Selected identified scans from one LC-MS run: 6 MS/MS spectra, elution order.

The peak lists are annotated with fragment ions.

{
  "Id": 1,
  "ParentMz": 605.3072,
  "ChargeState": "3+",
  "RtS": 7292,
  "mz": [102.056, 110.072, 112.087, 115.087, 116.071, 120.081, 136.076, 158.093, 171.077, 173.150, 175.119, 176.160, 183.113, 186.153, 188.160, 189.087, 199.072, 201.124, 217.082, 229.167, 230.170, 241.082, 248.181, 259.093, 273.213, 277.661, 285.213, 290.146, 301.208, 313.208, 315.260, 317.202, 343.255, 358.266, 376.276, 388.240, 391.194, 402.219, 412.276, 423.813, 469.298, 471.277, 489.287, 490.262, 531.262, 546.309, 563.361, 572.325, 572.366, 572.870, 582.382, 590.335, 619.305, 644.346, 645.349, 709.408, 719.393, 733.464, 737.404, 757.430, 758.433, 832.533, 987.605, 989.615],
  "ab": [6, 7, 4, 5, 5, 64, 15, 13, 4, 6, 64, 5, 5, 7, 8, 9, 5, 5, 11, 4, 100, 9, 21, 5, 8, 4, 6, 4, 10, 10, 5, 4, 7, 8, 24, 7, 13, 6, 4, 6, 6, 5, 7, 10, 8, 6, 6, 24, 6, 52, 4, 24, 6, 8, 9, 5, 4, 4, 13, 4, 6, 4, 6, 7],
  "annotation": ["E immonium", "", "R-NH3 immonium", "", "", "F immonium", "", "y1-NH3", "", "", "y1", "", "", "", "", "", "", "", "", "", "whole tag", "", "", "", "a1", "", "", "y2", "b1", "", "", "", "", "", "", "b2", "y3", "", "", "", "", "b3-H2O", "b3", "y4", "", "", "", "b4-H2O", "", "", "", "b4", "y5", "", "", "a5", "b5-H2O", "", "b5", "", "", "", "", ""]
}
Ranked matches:
1) [TMT6plex]-ASTTFLSEEEVTDR (almost certain, 99%)
Calculated mass: 1812.8944 Da; Protein's organism: Emiliania huxleyi; Measured neutral mass: 1812.900 Da

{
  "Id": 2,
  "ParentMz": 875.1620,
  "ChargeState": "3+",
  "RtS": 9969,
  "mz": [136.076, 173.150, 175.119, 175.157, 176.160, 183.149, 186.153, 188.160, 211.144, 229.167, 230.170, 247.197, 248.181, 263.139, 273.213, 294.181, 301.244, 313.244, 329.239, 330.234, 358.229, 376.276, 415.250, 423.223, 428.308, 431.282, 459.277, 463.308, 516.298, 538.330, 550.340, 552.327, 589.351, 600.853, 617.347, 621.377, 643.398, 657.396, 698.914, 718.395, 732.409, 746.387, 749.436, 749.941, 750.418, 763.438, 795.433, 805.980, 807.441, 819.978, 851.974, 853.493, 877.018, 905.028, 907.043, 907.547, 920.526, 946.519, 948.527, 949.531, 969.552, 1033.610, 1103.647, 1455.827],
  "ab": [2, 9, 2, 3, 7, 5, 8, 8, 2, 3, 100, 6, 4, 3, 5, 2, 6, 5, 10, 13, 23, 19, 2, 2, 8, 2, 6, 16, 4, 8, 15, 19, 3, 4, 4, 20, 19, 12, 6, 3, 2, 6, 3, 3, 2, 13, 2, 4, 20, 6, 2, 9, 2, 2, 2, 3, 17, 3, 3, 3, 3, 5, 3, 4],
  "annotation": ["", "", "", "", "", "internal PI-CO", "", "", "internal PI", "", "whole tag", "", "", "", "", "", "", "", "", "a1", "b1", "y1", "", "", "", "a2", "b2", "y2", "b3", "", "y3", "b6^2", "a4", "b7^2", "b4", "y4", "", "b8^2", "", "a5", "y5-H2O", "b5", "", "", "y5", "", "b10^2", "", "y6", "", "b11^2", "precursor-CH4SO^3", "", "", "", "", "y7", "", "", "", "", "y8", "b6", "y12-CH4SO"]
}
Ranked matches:
1) [TMT6plex]-QTGTEK[TMT6plex]PIM[Oxidation]EILGEASSK[TMT6plex] via the M+1 peak (almost certain, 99%)
Calculated mass: 2621.4555 Da; Measured neutral mass: 2622.464 Da (M+1 peak)

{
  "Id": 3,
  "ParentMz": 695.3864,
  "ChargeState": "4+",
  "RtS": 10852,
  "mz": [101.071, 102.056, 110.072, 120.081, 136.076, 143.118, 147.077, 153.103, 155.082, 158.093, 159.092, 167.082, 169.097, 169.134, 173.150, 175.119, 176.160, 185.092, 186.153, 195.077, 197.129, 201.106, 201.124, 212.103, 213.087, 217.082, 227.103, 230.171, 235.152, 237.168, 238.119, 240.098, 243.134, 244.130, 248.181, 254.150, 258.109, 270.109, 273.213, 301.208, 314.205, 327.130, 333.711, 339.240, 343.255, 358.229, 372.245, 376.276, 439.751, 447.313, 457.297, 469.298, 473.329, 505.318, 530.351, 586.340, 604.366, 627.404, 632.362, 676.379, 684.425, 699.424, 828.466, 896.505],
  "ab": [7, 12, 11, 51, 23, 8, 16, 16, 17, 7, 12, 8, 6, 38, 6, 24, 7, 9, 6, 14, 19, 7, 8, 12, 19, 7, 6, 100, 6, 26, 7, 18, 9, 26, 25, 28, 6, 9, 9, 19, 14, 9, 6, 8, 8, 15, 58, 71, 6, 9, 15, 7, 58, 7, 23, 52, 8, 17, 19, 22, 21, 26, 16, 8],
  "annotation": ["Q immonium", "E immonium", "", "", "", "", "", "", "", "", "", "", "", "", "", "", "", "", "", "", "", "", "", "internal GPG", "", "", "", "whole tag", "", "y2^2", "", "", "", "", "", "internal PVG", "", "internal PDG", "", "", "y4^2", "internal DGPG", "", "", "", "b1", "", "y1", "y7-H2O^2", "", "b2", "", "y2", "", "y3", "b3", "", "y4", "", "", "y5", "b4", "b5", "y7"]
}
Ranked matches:
1) [TMT6plex]-QVEIEQTDLAPVGLASPDGPGPK[TMT6plex] via the M+2 peak (almost certain, 99%)
Calculated mass: 2775.5060 Da; Measured neutral mass: 2777.516 Da (M+2 peak)

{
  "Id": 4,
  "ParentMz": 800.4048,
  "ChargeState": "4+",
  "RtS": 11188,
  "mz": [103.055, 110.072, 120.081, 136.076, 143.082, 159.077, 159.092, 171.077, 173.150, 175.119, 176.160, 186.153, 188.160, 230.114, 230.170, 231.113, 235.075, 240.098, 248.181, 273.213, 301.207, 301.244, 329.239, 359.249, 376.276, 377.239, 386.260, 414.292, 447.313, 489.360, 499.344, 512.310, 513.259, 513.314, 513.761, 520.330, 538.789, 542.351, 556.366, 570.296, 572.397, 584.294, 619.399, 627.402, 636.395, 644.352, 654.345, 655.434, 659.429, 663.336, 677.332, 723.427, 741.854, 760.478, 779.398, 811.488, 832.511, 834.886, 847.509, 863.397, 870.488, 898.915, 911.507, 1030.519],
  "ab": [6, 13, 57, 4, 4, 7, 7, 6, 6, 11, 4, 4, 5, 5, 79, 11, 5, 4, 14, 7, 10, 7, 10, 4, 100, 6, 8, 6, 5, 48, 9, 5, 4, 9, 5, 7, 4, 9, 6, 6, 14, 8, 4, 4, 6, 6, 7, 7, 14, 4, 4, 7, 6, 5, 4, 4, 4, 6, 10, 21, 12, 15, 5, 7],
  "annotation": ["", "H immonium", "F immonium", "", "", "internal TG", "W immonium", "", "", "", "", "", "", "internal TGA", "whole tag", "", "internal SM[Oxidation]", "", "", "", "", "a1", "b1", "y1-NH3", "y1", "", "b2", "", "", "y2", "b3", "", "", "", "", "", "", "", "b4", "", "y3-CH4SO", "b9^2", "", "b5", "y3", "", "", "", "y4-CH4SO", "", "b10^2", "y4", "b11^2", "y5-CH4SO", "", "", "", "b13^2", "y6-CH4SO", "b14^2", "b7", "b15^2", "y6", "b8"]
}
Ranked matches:
1) [TMT6plex]-VGLGAQDC[Carbamidomethyl]HWEDAGAFTGAISTSM[Oxidation]IK[TMT6plex] via the M+2 peak (almost certain, 99%)
Calculated mass: 3195.5735 Da; Protein's organism: Emiliania huxleyi; Measured neutral mass: 3197.590 Da (M+2 peak)

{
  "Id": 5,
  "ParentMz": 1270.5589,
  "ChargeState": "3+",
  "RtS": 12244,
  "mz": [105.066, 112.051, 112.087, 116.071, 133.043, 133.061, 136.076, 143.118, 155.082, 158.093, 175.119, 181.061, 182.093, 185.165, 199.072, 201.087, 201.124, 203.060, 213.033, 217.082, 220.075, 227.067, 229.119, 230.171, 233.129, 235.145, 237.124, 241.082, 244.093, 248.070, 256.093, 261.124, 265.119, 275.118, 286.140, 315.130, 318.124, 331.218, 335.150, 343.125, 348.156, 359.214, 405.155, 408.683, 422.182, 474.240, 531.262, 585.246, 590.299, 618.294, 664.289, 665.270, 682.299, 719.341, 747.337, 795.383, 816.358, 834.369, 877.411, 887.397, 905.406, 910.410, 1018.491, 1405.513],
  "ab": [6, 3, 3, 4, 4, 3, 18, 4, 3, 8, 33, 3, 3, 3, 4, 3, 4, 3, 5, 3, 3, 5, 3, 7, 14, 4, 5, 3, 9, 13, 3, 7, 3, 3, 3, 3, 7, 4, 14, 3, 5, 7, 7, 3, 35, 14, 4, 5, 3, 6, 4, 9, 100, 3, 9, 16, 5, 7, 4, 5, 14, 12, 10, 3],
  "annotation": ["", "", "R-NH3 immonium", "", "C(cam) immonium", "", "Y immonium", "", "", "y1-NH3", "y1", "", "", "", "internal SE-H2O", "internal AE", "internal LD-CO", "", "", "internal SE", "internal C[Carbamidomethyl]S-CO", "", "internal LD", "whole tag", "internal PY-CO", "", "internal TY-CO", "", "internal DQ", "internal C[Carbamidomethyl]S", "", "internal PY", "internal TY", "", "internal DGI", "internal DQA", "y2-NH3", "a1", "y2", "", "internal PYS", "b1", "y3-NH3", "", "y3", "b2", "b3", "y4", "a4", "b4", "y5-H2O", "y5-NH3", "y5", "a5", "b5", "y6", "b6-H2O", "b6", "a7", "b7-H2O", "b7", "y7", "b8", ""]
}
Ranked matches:
1) [TMT6plex]-EDGSESAIEC[Carbamidomethyl]SGDTYVLDQAEEDGIDLPYSC[Carbamidomethyl]R (highly likely, 90%)
Calculated mass: 3808.6407 Da; Protein's organism: Emiliania huxleyi; Measured neutral mass: 3808.655 Da

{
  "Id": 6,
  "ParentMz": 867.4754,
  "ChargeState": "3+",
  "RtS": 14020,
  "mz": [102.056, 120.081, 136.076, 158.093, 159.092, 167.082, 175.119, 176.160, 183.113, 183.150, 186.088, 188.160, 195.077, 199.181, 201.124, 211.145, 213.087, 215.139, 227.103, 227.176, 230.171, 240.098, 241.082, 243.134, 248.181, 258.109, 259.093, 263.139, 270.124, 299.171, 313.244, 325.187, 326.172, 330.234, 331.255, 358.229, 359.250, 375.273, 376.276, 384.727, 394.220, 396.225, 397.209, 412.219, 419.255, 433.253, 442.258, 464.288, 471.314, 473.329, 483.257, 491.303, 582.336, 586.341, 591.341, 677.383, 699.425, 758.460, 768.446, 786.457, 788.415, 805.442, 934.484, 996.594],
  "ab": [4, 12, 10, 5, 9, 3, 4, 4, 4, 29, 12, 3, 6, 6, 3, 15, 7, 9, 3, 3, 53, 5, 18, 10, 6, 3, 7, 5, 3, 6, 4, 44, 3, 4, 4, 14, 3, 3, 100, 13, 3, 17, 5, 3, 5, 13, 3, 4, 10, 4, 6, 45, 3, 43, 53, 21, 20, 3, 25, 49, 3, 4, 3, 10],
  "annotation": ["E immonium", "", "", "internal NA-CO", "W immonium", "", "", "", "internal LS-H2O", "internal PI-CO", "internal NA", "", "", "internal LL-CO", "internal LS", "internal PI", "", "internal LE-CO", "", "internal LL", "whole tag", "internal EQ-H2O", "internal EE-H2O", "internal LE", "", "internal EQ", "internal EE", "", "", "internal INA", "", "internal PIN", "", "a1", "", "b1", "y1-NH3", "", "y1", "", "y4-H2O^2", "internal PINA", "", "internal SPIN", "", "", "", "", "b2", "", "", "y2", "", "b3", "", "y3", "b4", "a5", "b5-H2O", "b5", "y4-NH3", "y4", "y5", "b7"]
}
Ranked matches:
1) [TMT6plex]-QLDLSPINALLEEEQWDK[TMT6plex] via the M+1 peak (almost certain, 99%)
Calculated mass: 2598.3947 Da; Protein's organism: Emiliania huxleyi; Measured neutral mass: 2599.404 Da (M+1 peak)

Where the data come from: The analysed material came from Emiliania huxleyi. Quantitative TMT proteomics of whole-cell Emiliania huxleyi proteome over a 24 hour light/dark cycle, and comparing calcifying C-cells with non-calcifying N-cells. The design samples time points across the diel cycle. Cells sonicated in SDS buffer, FASP/on-filter tryptic digest, TMT labelling, C18 desalting; nanoLC (EASY-nLC 1000, C18, 4 h gradient) on Q Exactive HF. Cleaved with trypsin. Instrument: Q Exactive HF (fragmentation by HCD).